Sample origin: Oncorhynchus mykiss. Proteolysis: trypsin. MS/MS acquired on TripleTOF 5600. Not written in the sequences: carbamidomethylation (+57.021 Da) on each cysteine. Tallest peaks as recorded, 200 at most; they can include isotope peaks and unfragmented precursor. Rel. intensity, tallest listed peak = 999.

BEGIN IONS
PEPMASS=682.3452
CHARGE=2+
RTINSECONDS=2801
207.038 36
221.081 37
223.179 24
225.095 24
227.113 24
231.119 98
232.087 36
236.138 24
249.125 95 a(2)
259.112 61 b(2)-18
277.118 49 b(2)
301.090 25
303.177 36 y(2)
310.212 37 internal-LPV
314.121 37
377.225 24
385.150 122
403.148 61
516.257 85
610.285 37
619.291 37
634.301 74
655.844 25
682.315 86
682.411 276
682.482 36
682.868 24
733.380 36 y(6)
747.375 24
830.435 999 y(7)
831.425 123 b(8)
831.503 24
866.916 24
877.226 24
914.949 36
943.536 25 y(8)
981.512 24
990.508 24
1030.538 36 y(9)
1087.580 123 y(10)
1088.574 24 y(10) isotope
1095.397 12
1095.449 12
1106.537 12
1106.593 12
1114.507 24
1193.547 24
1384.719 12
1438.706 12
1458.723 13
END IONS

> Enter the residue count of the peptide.
Residues: 12.

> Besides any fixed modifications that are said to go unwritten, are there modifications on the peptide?
The answer is no.

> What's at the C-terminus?
Arginine [R].

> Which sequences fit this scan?
  EFGSLPVTTEQR: 99%

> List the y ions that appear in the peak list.
y2, y6, y7, y8, y9 and y10.

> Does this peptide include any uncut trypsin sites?
It has none.